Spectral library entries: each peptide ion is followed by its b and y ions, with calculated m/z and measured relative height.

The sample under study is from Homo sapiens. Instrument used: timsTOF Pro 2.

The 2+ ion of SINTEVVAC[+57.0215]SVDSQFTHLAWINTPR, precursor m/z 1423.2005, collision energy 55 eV
(1275.589,44) <b12>
(857.463,56) <y7>
(600.346,59) <y5>
(545.257,80) <b5>
(487.262,100) <y4>
(373.219,25) <y3>

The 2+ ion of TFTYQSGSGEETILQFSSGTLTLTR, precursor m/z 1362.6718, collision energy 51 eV
(1436.811,25) <y13>
(1401.617,36) <b13>
(1323.727,39) <y12>
(1288.533,14) <b12>
(1210.643,65) <y11>
(1187.485,45) <b11>
(1082.584,12) <y10>
(1058.443,33) <b10>
(935.516,70) <y9>
(848.484,47) <y8>
(761.452,29) <y7>
(728.325,64) <b6>
(641.293,100) <b5>
(513.234,13) <b4>
(490.298,49) <y4>

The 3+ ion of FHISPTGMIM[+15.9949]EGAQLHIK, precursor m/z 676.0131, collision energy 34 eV
(1260.575,20) <b11>
(1155.619,9) <y10>
(1042.535,84) <y9>
(984.497,34) <b9>
(895.500,42) <y8>
(871.413,65) <b8>
(814.910,35) <y15++>
(771.394,21) <y14++>
(766.457,53) <y7>
(740.373,58) <b7>
(722.868,30) <y13++>
(709.436,12) <y6>
(683.351,21) <b6>
(643.833,65) <y11++>
(638.398,61) <y5>
(630.791,63) <b11++>
(578.313,30) <y10++>
(521.771,29) <y9++>
(510.340,30) <y4>
(492.752,41) <b9++>
(485.251,71) <b4>
(398.219,71) <b3>
(397.256,100) <y3>
(285.135,98) <b2>
(260.197,47) <y2>

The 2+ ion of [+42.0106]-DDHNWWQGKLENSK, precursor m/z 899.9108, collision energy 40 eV
(1389.691,59) <y11>
(1275.648,100) <y10>
(903.489,57) <y8>
(710.253,94) <b5>
(410.131,94) <b3>

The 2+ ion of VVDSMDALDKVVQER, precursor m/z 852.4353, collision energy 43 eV
(1505.726,31) <y13>
(1057.600,14) <y9>
(986.563,47) <y8>
(873.479,11) <y7>
(758.452,53) <y6>
(630.357,58) <y5>
(531.289,14) <y4>
(314.171,100) <b3>

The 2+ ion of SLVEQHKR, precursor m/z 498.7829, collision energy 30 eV
(796.442,76) <y6>
(697.374,100) <y5>
(568.331,14) <y4>
(440.273,68) <y3>
(429.234,94) <b4>
(300.192,63) <b3>
(201.123,76) <b2>

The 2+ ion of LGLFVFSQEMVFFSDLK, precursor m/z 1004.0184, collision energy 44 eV
(1576.772,56) <y13>
(1477.703,59) <y12>
(1330.635,15) <y11>
(1251.644,29) <b11>
(1243.603,48) <y10>
(1115.544,16) <y9>
(1021.535,36) <b9>
(986.502,86) <y8>
(855.461,32) <y7>
(756.393,32) <y6>
(677.402,34) <b6>
(609.324,15) <y5>
(530.334,77) <b5>
(462.256,14) <y4>
(431.265,100) <b4>
(375.224,99) <y3>
(284.197,15) <b3>
(260.197,14) <y2>

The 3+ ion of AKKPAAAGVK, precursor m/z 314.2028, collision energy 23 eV
(869.557,18) <y9>
(567.361,100) <b6>
(516.314,19) <y6>
(496.324,68) <b5>
(445.277,42) <y5>
(425.287,18) <b4>
(374.240,35) <y4>
(328.234,42) <b3>
(303.203,63) <y3>
(223.142,47) <y5++>

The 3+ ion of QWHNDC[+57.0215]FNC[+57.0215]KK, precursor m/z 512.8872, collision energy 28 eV
(1085.450,10) <y8>
(971.407,9) <y7>
(856.380,30) <y6>
(696.350,57) <y5>
(681.274,9) <b5>
(611.758,39) <y9++>
(566.247,42) <b4>
(549.281,100) <y4>
(543.229,49) <y8++>
(486.207,64) <y7++>
(452.204,9) <b3>
(435.238,71) <y3>
(428.694,30) <y6++>
(341.141,38) <b5++>

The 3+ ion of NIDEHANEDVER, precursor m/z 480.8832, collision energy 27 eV
(832.380,86) <y7>
(761.342,43) <y6>
(647.299,40) <y5>
(609.263,10) <b5>
(607.258,50) <y10++>
(549.744,13) <y9++>
(518.257,37) <y4>
(485.223,54) <y8++>
(403.230,100) <y3>
(305.135,63) <b5++>

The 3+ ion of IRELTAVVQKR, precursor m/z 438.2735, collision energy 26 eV
(882.541,8) <b8>
(801.494,10) <y7>
(783.472,12) <b7>
(700.446,44) <y6>
(684.404,65) <b6>
(629.409,49) <y5>
(613.367,33) <b5>
(600.365,5) <y10++>
(569.851,3) <b10++>
(530.341,100) <y4>
(522.314,3) <y9++>
(512.319,17) <b4>
(431.272,85) <y3>
(399.235,16) <b3>
(350.727,10) <y6++>
(342.706,5) <b6++>
(315.208,9) <y5++>
(307.187,6) <b5++>
(303.214,7) <y2>
(270.192,7) <b2>
(265.674,15) <y4++>
(175.119,8) <y1>

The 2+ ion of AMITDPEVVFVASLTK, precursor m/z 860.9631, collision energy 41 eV
(1405.757,17) <y13>
(1304.710,36) <y12>
(1202.613,35) <b11>
(1189.683,68) <y11>
(1092.630,38) <y10>
(864.519,47) <y8>
(765.451,45) <y7>
(758.339,11) <b7>
(618.382,24) <y6>
(532.244,22) <b5>
(519.314,55) <y5>
(448.277,90) <y4>
(417.217,10) <b4>
(316.169,100) <b3>

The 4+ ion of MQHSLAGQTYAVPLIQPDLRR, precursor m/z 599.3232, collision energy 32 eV
(954.446,30) <b9>
(899.502,19) <y16++>
(897.526,30) <y7>
(853.398,10) <b8>
(784.442,46) <y6>
(771.444,44) <y13++>
(725.340,23) <b7>
(720.920,13) <y12++>
(668.318,24) <b6>
(656.384,19) <y5>
(639.388,63) <y11++>
(603.870,20) <y10++>
(597.281,20) <b5>
(559.258,32) <b10++>
(554.335,100) <y9++>
(505.809,9) <y8++>
(484.197,24) <b4>
(477.727,24) <b9++>
(449.267,45) <y7++>
(444.304,88) <y3>
(328.696,43) <y5++>
(260.106,43) <b2>

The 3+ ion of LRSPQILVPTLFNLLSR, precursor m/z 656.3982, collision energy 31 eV
(1060.615,73) <y9>
(963.562,83) <y8>
(907.572,19) <b8>
(862.515,59) <y7>
(808.504,68) <b7>
(749.430,98) <y6>
(695.420,90) <b6>
(602.362,59) <y5>
(582.336,43) <b5>
(530.811,79) <y9++>
(454.290,100) <b8++>
(404.756,17) <b7++>
(348.214,89) <b6++>
(291.672,84) <b5++>